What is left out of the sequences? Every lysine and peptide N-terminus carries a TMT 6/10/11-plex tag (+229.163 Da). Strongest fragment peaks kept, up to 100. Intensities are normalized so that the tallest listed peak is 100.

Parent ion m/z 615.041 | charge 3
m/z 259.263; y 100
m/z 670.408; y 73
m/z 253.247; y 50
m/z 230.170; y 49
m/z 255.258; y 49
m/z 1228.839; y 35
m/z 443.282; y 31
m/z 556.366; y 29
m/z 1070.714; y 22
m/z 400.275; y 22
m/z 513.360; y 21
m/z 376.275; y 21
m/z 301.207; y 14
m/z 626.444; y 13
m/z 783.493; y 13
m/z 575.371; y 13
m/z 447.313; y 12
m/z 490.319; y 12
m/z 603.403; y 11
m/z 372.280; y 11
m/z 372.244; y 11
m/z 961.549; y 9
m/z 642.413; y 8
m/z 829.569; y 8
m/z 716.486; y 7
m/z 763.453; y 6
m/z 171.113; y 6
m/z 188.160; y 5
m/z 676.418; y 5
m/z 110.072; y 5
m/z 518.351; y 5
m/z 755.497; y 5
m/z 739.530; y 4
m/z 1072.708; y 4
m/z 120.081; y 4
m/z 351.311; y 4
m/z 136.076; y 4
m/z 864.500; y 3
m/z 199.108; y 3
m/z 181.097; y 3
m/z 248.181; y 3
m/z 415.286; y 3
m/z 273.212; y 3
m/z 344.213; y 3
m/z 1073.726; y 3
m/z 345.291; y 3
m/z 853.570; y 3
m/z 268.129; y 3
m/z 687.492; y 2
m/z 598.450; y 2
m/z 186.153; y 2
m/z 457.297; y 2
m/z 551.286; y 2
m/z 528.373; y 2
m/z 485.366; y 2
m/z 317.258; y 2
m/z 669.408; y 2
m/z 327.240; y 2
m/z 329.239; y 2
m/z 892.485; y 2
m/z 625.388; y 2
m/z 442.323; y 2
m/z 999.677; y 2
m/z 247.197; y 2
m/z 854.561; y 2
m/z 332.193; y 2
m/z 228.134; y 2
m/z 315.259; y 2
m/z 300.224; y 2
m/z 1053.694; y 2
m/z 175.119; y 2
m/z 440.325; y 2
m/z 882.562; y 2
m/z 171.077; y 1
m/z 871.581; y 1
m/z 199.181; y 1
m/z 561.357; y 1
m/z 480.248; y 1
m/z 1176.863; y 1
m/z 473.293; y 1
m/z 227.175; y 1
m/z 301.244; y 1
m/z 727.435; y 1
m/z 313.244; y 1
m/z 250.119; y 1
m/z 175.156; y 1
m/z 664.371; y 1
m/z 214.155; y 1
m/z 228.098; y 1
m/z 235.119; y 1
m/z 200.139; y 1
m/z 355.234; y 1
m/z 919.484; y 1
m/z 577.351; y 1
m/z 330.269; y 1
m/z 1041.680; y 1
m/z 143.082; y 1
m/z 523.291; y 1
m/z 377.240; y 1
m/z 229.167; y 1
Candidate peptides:
1. AAALNIVPTSTGAAK: 99%
Modified residues: only the fixed ones | Monoisotopic mass: 1842.0980 Da | Explained intensity: 39% | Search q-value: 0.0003 | Measured neutral mass: 1842.101 Da | Order not fixed by the main ion series: none
Fragment assignments:
ion	m/z
b5	670.408
intact tag	230.170
b3	443.282
b4	556.366
y1	376.275
b1	301.207
b6	783.493
y4	575.371
y2	447.313
b2	372.244
y8	961.549
a5	642.413
y6	763.453
y5	676.418
y3	518.351
a6	755.497
y7	864.500
a3	415.286
a1	273.212
a4	528.373
a7	854.561
b7	882.562
y13-18(2+)	727.435

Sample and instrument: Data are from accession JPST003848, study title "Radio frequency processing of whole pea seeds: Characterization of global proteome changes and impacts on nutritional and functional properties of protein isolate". The sample derives from Lathyrus oleraceus subsp. oleraceus. Conditions of this sample: material: seed protein isolate. The peptides come from proteins digested with trypsin. For these measurements the instrument was Q Exactive.